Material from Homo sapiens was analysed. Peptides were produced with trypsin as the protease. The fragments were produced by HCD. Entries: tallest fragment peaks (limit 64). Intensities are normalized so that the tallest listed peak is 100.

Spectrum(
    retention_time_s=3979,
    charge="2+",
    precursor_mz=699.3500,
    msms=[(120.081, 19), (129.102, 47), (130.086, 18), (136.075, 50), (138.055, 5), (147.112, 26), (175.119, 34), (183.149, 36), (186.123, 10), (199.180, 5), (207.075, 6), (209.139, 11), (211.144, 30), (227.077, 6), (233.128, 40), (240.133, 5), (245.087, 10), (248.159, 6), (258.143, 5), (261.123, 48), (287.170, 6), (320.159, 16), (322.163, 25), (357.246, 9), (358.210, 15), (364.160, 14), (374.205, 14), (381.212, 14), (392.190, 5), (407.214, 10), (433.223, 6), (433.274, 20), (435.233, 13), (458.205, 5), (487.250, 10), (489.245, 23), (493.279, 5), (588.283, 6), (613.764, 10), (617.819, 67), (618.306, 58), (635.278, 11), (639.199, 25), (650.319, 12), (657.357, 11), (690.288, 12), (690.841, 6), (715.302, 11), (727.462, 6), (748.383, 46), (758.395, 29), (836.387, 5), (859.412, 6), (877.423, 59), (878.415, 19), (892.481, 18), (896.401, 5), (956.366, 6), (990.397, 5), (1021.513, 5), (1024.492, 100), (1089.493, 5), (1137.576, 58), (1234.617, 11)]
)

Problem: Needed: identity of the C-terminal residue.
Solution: K (lysine).

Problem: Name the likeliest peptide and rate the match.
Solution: YPLFEGQ(+0.98)ETGKK, probability 99%

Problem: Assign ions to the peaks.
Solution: 1024.492 y9+, 617.819 y11++, 877.423 y8+, 1137.576 y10+, 136.075 immonium Y, 261.123 b2+, 129.102 y1-H2O+, 748.383 y7+, 233.128 a2+, 183.149 internal-PL-CO, 211.144 internal-PL, 147.112 y1+, 433.274 y4+, 120.081 immonium F, 130.086 y1-NH3+, 358.210 internal-PLF, 374.205 b3+, 650.319 b5+, 1234.617 y11+, 487.250 internal-PLFE, 186.123 internal-GK, 859.412 y8-H2O+, 690.841 p-NH3++, 287.170 internal-TGK, 836.387 b7+

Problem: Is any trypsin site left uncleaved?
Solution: Number missed: 1, directly after K11.

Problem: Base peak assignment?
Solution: At m/z 1024.492: y9+, corresponding to the last 9 residues (FEGQETGKK), charge 1+.

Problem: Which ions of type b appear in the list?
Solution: b2, b3, b5 and b7.

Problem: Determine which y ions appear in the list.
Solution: y1, y4, y7, y8, y9, y10 and y11.